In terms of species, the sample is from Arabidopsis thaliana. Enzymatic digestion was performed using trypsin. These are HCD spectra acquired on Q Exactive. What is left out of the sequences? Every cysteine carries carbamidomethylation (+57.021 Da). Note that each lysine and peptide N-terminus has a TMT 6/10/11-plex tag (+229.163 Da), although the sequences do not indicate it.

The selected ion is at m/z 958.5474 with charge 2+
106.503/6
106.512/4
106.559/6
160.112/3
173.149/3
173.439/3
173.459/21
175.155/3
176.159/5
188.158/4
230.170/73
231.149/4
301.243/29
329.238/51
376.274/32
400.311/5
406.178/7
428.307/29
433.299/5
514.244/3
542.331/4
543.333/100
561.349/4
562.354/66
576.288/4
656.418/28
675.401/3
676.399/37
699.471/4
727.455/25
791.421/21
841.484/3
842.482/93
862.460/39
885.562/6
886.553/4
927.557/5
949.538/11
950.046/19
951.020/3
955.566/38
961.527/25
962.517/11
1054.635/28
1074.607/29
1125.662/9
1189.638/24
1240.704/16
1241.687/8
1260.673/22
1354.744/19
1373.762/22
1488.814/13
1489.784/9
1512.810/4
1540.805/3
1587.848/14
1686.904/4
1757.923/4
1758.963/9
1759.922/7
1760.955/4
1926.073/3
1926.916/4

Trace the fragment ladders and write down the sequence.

Precursor neutral mass is 1915.080 Da (m/z 958.5474, charge state 2+).

Reading the y ions from the C-terminus, with water plus a proton (19.018) as the start:
y1 376.274: +357.256 = K(+229.16)
y2 562.354: +186.080 = W
y3 676.399: +114.045 = N
y4 791.421: +115.022 = tentatively D
y5 862.460: +71.039 = A
y6 961.527: +99.067 = V
y7 1074.607: +113.080 = L/I
y8 1189.638: +115.031 = D
y9 1260.673: +71.035 = A
y10 1373.762: +113.089 = L/I
y12 1587.848: +214.086 = possibly D + V (order not shown)
Subtract the last y ion from the whole peptide (MH+): 328.24 = V with the terminal +229.16

Starting from a proton (1.007), the b series reads from the N-terminus:
b1 329.238: +328.231 = V with the terminal +229.16
b2 428.307: +99.069 = V
b3 543.333: +115.026 = D
b4 656.418: +113.085 = L/I
b5 727.455: +71.037 = A
b6 842.482: +115.027 = D
b7 955.566: +113.084 = L/I
b8 1054.635: +99.069 = V
b9 1125.662: +71.027 = A
b10 1240.704: +115.042 = tentatively D
b11 1354.744: +114.040 = N
b12 1540.805: +186.061 = W
Going from the last b ion to the whole peptide (MH+ minus water): 357.27 = K(+229.16)

That gives VVDLADLVA[115.042]NWK; these steps do not settle the rest. I and L are not distinguished.

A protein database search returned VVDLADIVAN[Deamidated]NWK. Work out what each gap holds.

115.042: N[Deamidated], 115.027 by calculation
Whole peptide: calculated 1915.082 Da, measured 1915.080.

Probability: 0.99
Peak identities: 230.170: cleaved tag | 301.243: a1+ | 329.238: b1+ | 376.274: y1+ | 400.311: a2+ | 428.307: b2+ | 543.333: b3+ | 562.354: y2+ | 656.418: b4+ | 676.399: y3+ | 727.455: b5+ | 791.421: y4+ | 842.482: b6+ | 862.460: y5+ | 949.538: p-H2O++ | 950.046: p-NH3++ | 955.566: b7+ | 961.527: y6+ | 1054.635: b8+ | 1074.607: y7+ | 1125.662: b9+ | 1189.638: y8+ | 1240.704: b10+ | 1260.673: y9+ | 1354.744: b11+ | 1373.762: y10+ | 1540.805: b12+ | 1587.848: y12+